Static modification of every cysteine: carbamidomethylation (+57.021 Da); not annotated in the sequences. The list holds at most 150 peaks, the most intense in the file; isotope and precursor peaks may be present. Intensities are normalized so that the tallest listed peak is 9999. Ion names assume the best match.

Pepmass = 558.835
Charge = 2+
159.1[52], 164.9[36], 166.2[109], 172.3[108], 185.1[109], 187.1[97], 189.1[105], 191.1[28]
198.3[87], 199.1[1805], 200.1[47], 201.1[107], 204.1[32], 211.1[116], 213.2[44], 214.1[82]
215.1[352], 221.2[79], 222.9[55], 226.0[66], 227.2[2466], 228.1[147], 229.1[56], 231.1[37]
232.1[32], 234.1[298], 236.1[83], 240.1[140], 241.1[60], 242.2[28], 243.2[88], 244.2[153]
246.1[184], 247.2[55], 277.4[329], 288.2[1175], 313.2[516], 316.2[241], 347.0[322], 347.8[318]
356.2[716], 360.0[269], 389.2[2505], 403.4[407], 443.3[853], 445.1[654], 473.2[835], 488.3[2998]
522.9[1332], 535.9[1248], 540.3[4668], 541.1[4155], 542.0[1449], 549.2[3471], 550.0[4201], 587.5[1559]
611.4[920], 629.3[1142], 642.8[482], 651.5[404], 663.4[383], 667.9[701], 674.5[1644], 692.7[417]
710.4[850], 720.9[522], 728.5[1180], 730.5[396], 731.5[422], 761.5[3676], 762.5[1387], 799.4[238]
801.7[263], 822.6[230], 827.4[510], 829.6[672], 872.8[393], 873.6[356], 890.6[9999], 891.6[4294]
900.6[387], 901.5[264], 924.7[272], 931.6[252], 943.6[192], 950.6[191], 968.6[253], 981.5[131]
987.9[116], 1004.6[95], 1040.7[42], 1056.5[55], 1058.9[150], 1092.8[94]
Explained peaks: 890.6 (y8) | 891.6 (y8 iso1) | 550.0 (precursor-H2O++) | 761.5 (y7) | 488.3 (y4) | 389.2 (y3) | 227.2 (b2) | 199.1 (a2) | 674.5 (y6) | 587.5 (y5) | 762.5 (y7 iso1) | 728.5 (b7) | 288.2 (y2) | 629.3 (b6) | 611.4 (b6-H2O) | 443.3 (b4) | 710.4 (b7-H2O) | 356.2 (b3) | 829.6 (b8) | 924.7 (b9-H2O)
Call: LIESSVVTIR (prob. 99%)
Theoretical neutral mass: 1115.6550 Da; Intensity explained: 59%; Backbone bonds with an ion: 7 of 9; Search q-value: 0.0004; Measured neutral mass: 1115.655 Da

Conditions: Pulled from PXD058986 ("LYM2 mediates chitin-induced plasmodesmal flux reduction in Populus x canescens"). The sample was obtained from Populus tremula x Populus alba. Sample conditions: strain: INRA 717-1B4; material: leaf; extract: chitin bead affinity pull-down, SDS-PAGE gel slice in-gel tryptic digest. Peptides were generated by digestion with trypsin. Spectrometer: LTQ Orbitrap Velos. Fragments were measured at unit resolution, so match them within 0.5 m/z.